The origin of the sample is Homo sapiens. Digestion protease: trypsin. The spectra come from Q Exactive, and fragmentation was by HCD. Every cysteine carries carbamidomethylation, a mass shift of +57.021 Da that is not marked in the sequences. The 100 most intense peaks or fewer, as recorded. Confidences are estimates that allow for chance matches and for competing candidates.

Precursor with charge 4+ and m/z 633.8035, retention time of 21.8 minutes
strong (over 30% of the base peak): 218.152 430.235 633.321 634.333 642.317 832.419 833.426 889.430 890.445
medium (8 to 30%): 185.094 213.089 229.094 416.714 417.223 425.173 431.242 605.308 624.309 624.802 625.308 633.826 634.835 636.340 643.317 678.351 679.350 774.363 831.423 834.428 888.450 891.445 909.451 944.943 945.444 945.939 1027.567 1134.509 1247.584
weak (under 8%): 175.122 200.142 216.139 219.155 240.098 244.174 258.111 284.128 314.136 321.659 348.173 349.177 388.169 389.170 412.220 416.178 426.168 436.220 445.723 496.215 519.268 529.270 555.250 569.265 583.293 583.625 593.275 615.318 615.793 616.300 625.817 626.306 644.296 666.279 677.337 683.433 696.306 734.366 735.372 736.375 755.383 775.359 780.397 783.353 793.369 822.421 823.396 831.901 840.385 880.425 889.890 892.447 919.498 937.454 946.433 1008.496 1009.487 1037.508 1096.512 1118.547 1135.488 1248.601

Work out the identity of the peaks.
218.152 y2; 430.235 y4; 642.317 y6; 321.659 y6²⁺; 755.383 y7; 1118.547 y10; 774.363 y13²⁺; 831.901 y14²⁺; 944.943 y16²⁺; 213.089 b2; 314.136 b3; 644.296 b6; 593.275 b15³⁺; 200.142 y2-H2O; 412.220 y4-H2O; 624.309 y6-H2O; 615.318 y11-NH3²⁺; 823.396 y14-NH3²⁺; 185.094 a2; 616.300 a6; 284.128 PDA internal; 425.173 PDPD internal; 529.270 PTDSK internal; 219.155 y2+i; 431.242 y4+i; 625.308 y6-H2O+i; 626.306 y6-H2O+2i; 643.317 y6+i; 945.444 y16²⁺+i; 945.939 y16²⁺+2i; 946.433 y16²⁺+3i

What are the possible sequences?
DPTDSKPEDWDKPEHIPDPDAK
How sure: near certain

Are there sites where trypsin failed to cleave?
None were missed.